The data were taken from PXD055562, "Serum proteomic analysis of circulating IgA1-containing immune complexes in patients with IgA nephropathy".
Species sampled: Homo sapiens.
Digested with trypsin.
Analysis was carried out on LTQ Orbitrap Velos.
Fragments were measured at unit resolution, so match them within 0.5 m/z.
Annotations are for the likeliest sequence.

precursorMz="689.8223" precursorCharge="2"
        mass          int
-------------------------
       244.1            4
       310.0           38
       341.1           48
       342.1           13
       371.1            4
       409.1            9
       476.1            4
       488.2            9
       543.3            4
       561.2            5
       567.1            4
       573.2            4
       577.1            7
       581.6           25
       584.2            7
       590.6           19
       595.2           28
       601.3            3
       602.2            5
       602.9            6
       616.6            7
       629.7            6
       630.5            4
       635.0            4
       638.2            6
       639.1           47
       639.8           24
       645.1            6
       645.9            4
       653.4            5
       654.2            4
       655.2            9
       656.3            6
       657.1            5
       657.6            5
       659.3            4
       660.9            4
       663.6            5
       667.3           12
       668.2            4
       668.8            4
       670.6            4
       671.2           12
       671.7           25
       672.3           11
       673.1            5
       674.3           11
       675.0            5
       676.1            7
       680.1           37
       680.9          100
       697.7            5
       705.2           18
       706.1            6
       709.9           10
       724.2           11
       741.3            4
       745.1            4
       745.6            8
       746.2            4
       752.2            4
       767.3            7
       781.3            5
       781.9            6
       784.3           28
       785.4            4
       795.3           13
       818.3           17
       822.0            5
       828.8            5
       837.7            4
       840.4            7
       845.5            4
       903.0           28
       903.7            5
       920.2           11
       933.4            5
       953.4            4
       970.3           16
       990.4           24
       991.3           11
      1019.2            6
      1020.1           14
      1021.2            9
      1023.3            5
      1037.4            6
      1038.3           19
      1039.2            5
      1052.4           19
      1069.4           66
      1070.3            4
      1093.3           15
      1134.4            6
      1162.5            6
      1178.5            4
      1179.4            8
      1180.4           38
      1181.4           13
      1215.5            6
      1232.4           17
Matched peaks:
310.0 → y2
409.1 → y3
595.2 → y4
724.2 → y5
795.3 → y6
1023.3 → y8
584.2 → b5
655.2 → b6
784.3 → b7
970.3 → b8
1069.4 → b9
1232.4 → b10
577.1 → y4-H2O
1134.4 → y9-NH3
567.1 → b5-NH3
638.2 → b6-NH3
767.3 → b7-NH3
953.4 → b8-NH3
1052.4 → b9-NH3
1215.5 → b10-NH3
680.9 → parent-H2O++
785.4 → b7 13C
1070.3 → b9 13C
Rank 1: NLQNNAEWVYQ (0.99)
Modifications: none
Chemical formula: C61H87N17O20
Theoretical neutral mass: 1377.6313 Da
Matched intensity: 35%
Backbone bonds with an ion: 7 of 10
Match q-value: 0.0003
Termini: one end was not made by the enzyme